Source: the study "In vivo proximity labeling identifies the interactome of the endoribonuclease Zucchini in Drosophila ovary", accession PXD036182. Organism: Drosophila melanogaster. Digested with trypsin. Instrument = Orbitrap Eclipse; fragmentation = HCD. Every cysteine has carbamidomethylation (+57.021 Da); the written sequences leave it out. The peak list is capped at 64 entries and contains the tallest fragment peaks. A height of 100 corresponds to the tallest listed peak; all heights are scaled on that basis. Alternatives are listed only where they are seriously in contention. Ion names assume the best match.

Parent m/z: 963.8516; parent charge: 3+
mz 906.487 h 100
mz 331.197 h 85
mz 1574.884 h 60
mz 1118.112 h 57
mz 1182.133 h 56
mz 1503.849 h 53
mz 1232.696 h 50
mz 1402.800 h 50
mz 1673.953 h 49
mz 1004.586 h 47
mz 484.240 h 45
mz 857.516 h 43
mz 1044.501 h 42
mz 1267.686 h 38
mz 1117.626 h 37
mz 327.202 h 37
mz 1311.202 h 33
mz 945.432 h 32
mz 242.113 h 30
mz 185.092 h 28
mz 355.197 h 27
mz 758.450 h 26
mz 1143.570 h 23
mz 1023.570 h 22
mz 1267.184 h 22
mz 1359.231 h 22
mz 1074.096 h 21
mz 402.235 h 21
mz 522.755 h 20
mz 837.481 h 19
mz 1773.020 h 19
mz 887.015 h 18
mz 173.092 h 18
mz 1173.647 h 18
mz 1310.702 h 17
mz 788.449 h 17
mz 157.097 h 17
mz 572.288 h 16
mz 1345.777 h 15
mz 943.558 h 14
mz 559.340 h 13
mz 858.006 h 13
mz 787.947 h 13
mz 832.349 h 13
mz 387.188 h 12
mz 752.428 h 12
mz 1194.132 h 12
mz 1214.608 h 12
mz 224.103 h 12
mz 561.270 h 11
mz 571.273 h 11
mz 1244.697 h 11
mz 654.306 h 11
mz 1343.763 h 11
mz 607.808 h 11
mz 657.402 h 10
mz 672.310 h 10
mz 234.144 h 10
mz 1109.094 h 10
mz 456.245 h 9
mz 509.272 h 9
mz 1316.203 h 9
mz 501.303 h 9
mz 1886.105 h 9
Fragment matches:
234.144  y2
331.197  y3
402.235  y4
501.303  y5
657.402  y6
758.450  y7
857.516  y8
1004.586  y9
559.340  y10++
1232.696  y11
1345.777  y12
1402.800  y13
1503.849  y14
752.428  y14++
1574.884  y15
787.947  y15++
1673.953  y16
837.481  y16++
1773.020  y17
887.015  y17++
1886.105  y18
943.558  y18++
1023.570  y19++
1074.096  y20++
1182.133  y22++
1267.184  y24++
1310.702  y25++
1359.231  y26++
906.487  y26+++
173.092  b2
157.097  y3-H2O++
1109.094  y21-NH3++
509.272  b6-H2O
185.092  int. PS
224.103  int. PSG-H2O
242.113  int. PSG
355.197  int. PSGL
387.188  int. SGLE
484.240  int. PSGLE
571.273  int. PSGLES
788.449  y15++ M+1
1267.686  y24++ M+1
1311.202  y25++ M+1
Putative peptide: TAPSGLESTCLVVATGLDLFVTRVAPSK, probability 0.99
Elemental formula: C127H213N33O41S | Theoretical neutral mass: 2888.5317 Da | Backbone bonds with an ion: 23 of 27 | Cleavage: one end was not made by the enzyme | Residues the ladder does not order: T1-A2, G5-L6, E7-S8, S27-K28